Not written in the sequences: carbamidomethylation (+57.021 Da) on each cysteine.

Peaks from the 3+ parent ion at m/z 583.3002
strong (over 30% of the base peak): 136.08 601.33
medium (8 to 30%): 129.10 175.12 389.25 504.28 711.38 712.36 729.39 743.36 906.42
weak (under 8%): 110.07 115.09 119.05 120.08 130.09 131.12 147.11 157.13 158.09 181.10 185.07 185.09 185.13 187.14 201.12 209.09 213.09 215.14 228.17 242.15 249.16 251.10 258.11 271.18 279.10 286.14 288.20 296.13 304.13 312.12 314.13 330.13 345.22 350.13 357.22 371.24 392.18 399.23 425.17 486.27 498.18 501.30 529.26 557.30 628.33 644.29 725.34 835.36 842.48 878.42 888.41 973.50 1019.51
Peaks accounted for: y1 +R 175.12 | y2 +I 288.20 | y3 +T 389.25 | y4 +D 504.28 | y5 +P 601.33 | y6 +Q 729.39 | y7 +L 842.48 | b2 +VK 228.17 | b3 +E 357.22 | b6 +EAA 628.33 | b7 +D 743.36 | b8 +Y 906.42 | b9 +L 1019.51 | y1-NH3 158.09 | y2-NH3 271.18 | y3-H2O 371.24 | y4-H2O 486.27 | y6-H2O 711.38 | y6-NH3 712.36 | b7-H2O 725.34 | b8-H2O 888.41 | a8 878.42 | PD-CO internal 185.09 | TI-CO internal 187.14 | PD internal 213.09 | TI internal 215.14 | LQ internal 242.15 | DY-CO internal 251.10 | AAD internal 258.11 | DY internal 279.10 | PDT-H2O internal 296.13 | EEA-H2O internal 312.12 | PDT internal 314.13 | EEA internal 330.13 | ADY internal 350.13 | Imm-Y 136.08
Top hit: VKEEAADYLQPDTIR (prob. 98%)
Modified residues: none | Precursor error: -0.0 ppm | Share of listed intensity explained: 82% | Cleavages seen: 11 of 14 | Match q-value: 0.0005 | Measured neutral mass: 1746.879 Da | Residues the ladder does not order: V1-K2, E4-A6

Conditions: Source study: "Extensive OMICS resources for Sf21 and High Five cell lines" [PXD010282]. The study's record names Spodoptera frugiperda and Trichoplusia ni. Recorded for this sample: strain: Sf21; material: cells; extract: tryptic peptides, high pH reversed-phase prefractionated; method: MaxQuant Andromeda peak list, HCD FTMS. Digestion protease: trypsin. Multiply charged fragments may be listed at their singly charged m/z, since the data were charge-deconvoluted.